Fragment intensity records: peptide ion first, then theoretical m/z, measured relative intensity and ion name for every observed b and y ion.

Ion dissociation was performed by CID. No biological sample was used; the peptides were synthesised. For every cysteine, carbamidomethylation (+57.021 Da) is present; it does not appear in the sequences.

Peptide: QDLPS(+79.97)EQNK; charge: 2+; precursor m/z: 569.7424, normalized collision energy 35
244.093|9 <b2>
261.156|3 <y2>
343.131|17 <y5++>
357.177|25 <b3>
389.214|4 <y3>
391.658|100 <y6++>
448.200|6 <y7++>
454.230|2 <b4>
505.713|8 <y8++>
518.257|5 <y4>
621.228|2 <b5>
685.255|13 <y5>
750.271|2 <b6>
782.308|49 <y6>
878.329|2 <b7>
895.392|7 <y7>
992.372|2 <b8>
1010.419|2 <y8>

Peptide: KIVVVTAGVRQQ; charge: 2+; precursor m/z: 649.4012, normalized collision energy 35
242.186|5 <b2>
275.135|2 <y2>
341.255|11 <b3>
356.242|1 <b7++>
384.753|1 <b8++>
429.743|1 <y8++>
431.236|35 <y3>
440.323|25 <b4>
479.277|1 <y9++>
512.337|9 <b10++>
528.812|2 <y10++>
530.305|16 <y4>
539.392|41 <b5>
576.367|56 <b11++>
585.354|16 <y11++>
587.326|83 <y5>
640.439|75 <b6>
658.363|42 <y6>
711.476|43 <b7>
759.411|100 <y7>
768.498|10 <b8>
858.479|70 <y8>
867.566|28 <b9>
957.548|53 <y9>
1023.667|17 <b10>
1056.616|60 <y10>
1151.726|16 <b11>
1169.700|22 <y11>

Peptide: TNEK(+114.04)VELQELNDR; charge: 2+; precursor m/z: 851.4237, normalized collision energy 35
290.146|4 <y2>
345.140|3 <b3>
404.189|17 <y3>
517.273|25 <y4>
587.278|14 <b4>
646.315|42 <y5>
679.357|16 <y10++>
686.347|32 <b5>
706.854|1 <b11++>
743.878|15 <y11++>
774.374|48 <y6>
800.900|3 <y12++>
815.389|18 <b6>
887.458|47 <y7>
928.473|20 <b7>
1016.501|100 <y8>
1056.532|15 <b8>
1115.569|65 <y9>
1185.575|9 <b9>
1298.659|13 <b10>
1357.707|9 <y10>
1412.702|4 <b11>
1486.750|2 <y11>
1527.729|6 <b12>

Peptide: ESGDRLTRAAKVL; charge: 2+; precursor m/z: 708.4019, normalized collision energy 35
458.236|8 <b8++>
514.340|67 <y9++>
529.273|5 <b10++>
545.231|5 <b5>
593.320|18 <b11++>
600.365|3 <y11++>
642.855|38 <b12++>
643.881|100 <y12++>
657.441|3 <y6>
658.315|3 <b6>
758.488|5 <y7>
871.572|10 <y8>

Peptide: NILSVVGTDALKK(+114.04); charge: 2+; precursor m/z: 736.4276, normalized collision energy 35
228.134|6 <b2>
261.156|12 <y1>
341.218|14 <b3>
389.251|20 <y2>
395.227|2 <y6++>
423.738|1 <y7++>
428.250|6 <b4>
502.335|7 <y3>
527.319|6 <b5>
566.322|3 <y10++>
573.372|17 <y4>
622.864|21 <y11++>
626.387|17 <b6>
679.406|30 <y12++>
683.409|3 <b7>
688.399|16 <y5>
784.456|3 <b8>
789.446|23 <y6>
846.468|100 <y7>
899.483|5 <b9>
945.536|73 <y8>
970.520|6 <b10>
1044.605|13 <y9>
1083.604|10 <b11>
1131.637|27 <y10>
1211.699|7 <b12>
1244.721|13 <y11>

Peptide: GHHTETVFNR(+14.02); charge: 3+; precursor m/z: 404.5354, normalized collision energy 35
189.135|2 <y1>
195.088|2 <b2>
217.101|2 <b4++>
225.627|10 <y3++>
275.161|9 <y4++>
281.622|18 <b5++>
303.178|15 <y2>
325.685|6 <y5++>
332.147|22 <b3>
381.680|54 <b7++>
390.206|4 <y6++>
433.194|3 <b4>
440.730|3 <y7++>
450.246|100 <y3>
455.214|9 <b8++>
509.259|2 <y8++>
549.314|14 <y4>
562.237|7 <b5>
650.362|15 <y5>
663.284|8 <b6>
762.353|4 <b7>

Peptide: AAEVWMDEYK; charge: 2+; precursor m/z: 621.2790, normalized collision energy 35
272.124|17 <b3>
310.176|8 <y2>
343.147|9 <y5++>
371.193|28 <b4>
436.186|6 <y6++>
439.219|7 <y3>
485.721|1 <y7++>
550.242|20 <y8++>
554.246|21 <y4>
557.272|47 <b5>
585.760|4 <y9++>
685.286|35 <y5>
688.312|12 <b6>
803.339|5 <b7>
871.365|100 <y6>
932.382|7 <b8>
970.434|33 <y7>
1095.445|10 <b9>
1099.476|11 <y8>

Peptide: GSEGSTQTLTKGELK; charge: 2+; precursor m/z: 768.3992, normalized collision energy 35
260.197|33 <y2>
274.103|3 <b3>
331.125|5 <b4>
389.239|4 <y3>
394.747|1 <y7++>
418.157|2 <b5>
445.271|1 <y8++>
446.261|47 <y4>
509.301|5 <y9++>
519.205|3 <b6>
559.824|9 <y10++>
574.356|31 <y5>
603.340|13 <y11++>
631.851|100 <y12++>
638.804|8 <b13++>
647.263|8 <b7>
675.404|77 <y6>
695.346|6 <b14++>
696.372|36 <y13++>
739.888|39 <y14++>
748.311|7 <b8>
788.488|43 <y7>
861.395|10 <b9>
889.535|89 <y8>
962.443|7 <b10>
1017.594|45 <y9>
1090.537|13 <b11>
1118.642|44 <y10>
1147.559|11 <b12>
1205.674|9 <y11>
1262.695|14 <y12>
1276.602|89 <b13>
1389.686|41 <b14>
1391.738|4 <y13>

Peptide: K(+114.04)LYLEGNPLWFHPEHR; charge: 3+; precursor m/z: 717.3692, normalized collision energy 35
312.178|12 <y2>
338.170|5 <y5++>
356.229|24 <b2>
411.704|3 <y6++>
441.220|2 <y3>
466.745|2 <b7++>
504.744|11 <y7++>
515.272|2 <b8++>
519.293|29 <b3>
538.273|42 <y4>
561.286|2 <y8++>
571.814|4 <b9++>
609.812|21 <y9++>
632.377|15 <b4>
664.854|4 <b10++>
666.833|3 <y10++>
675.332|24 <y5>
695.344|30 <y11++>
738.388|2 <b11++>
759.865|38 <y12++>
761.419|18 <b5>
806.917|16 <b12++>
816.408|35 <y13++>
818.441|5 <b6>
822.401|22 <y6>
855.444|2 <b13++>
897.939|100 <y14++>
919.965|16 <b14++>
932.484|9 <b7>
954.481|9 <y15++>
988.494|12 <b15++>
1008.480|18 <y7>
1029.536|2 <b8>
1121.564|2 <y8>
1142.620|6 <b9>
1218.617|4 <y9>
1328.700|2 <b10>
1475.768|1 <b11>

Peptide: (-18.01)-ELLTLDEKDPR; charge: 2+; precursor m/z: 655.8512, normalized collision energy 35
272.172|56 <y2>
644.336|2 <y5>
759.363|2 <y6>
1039.531|100 <b9>

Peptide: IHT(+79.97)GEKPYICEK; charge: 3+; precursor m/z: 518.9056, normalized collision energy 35
245.096|1 <b4++>
251.150|37 <b2>
276.155|2 <y2>
373.665|13 <b6++>
405.197|100 <y6++>
422.192|3 <b7++>
432.164|9 <b3>
436.186|8 <y3>
469.244|55 <y7++>
489.186|5 <b4>
503.723|6 <b8++>
533.766|1 <y8++>
549.270|11 <y4>
560.265|2 <b9++>
562.276|21 <y9++>
618.228|38 <b5>
640.281|3 <b10++>
652.783|30 <y10++>
704.802|7 <b11++>
712.333|13 <y5>
721.313|31 <y11++>
746.323|14 <b6>
809.386|55 <y6>
937.481|1 <y7>